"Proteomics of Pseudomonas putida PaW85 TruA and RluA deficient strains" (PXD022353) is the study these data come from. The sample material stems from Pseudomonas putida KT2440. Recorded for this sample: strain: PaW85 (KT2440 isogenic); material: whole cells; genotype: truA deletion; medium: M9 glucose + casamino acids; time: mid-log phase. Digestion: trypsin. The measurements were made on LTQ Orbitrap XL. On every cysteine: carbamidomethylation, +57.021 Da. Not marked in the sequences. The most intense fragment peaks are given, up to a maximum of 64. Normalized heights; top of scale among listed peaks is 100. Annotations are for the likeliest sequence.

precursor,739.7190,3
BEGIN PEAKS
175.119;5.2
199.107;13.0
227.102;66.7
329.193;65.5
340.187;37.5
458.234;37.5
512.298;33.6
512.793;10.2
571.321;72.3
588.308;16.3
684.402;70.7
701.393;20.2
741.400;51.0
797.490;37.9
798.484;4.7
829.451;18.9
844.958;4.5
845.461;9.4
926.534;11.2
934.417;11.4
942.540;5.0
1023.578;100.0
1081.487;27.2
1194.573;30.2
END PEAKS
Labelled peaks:
ion	m/z
y1	175.119
y3	329.193
y4	458.234
y5	571.321
y6	684.402
y7	797.490
y8	926.534
y9	1023.578
y9^2	512.298
b9	1081.487
b10	1194.573
b8-H2O	934.417
int. PE-CO	199.107
int. PE	227.102
int. ELP	340.187
Candidates, best first: {"FLKEDFGDELPEIILEPGR": "very strong"}
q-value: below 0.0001 | Organism: Pseudomonas putida